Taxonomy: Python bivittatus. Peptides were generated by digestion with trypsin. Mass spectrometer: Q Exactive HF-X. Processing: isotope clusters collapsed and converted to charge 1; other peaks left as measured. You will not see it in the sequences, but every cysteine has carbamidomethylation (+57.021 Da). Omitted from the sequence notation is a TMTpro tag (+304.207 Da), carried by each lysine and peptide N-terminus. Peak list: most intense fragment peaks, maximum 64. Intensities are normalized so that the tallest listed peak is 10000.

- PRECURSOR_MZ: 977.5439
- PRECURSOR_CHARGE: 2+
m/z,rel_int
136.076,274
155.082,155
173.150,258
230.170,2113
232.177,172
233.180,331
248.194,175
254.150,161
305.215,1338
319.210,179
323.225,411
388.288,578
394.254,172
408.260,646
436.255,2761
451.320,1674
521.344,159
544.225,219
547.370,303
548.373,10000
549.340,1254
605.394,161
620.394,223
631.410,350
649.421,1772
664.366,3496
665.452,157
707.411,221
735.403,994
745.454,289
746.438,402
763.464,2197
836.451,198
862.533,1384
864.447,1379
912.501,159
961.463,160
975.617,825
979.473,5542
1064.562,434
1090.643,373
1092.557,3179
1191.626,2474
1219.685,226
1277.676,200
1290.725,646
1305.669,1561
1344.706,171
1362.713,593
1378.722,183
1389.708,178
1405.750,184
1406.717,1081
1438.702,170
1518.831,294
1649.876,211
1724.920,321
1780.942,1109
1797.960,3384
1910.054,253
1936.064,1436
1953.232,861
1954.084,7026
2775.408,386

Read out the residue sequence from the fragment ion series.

A precursor at m/z 977.5439 with charge 2+ means a neutral mass of 1953.073 Da.

y series read C-terminus first; origin at water plus a proton (19.018):
y1 451.320: +432.302 = K(+304.21)
y2 548.373: +97.053 = P
y3 649.421: +101.048 = T
y4 763.464: +114.043 = N
y5 862.533: +99.069 = V
y6 975.617: +113.084 = L/I
y7 1090.643: +115.026 = D
y8 1219.685: +129.042 = E
y9 1290.725: +71.040 = A
y10 1405.750: +115.025 = D
y11 1518.831: +113.081 = L/I
MH+ exceeds the last y ion by 435.25, corresponding to M with the terminal +304.21

b ions: N-terminus first, starting mass one proton (1.007):
b1 436.255: +435.248 = M with the terminal +304.21
b2 549.340: +113.085 = L/I
b3 664.366: +115.026 = D
b4 735.403: +71.037 = A
b5 864.447: +129.044 = E
b6 979.473: +115.026 = D
b7 1092.557: +113.084 = L/I
b8 1191.626: +99.069 = V
b9 1305.669: +114.043 = N
b10 1406.717: +101.048 = T
What remains between the final b ion and the whole peptide (MH+, less water)? 529.35 = maybe K(+304.21) + P; order not shown

Answer: the peptide is MLDAEDIVNTPK, with calculated mass 1953.074 Da. The mass differences alone cannot distinguish L from I.

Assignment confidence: 0.99
Assignments:
ion	m/z
cleaved tag	305.215
a1	408.260
b1	436.255
y1	451.320
a2	521.344
y2	548.373
b2	549.340
y3-H2O	631.410
y3	649.421
b3	664.366
a4	707.411
b4	735.403
y4-H2O	745.454
y4-NH3	746.438
y4	763.464
a5	836.451
y5	862.533
b5	864.447
b6-H2O	961.463
y6	975.617
b6	979.473
a7	1064.562
y7	1090.643
b7	1092.557
b8	1191.626
y8	1219.685
a9	1277.676
y9	1290.725
b9	1305.669
a10	1378.722
y10	1405.750
b10	1406.717
y11	1518.831
precursor	1954.084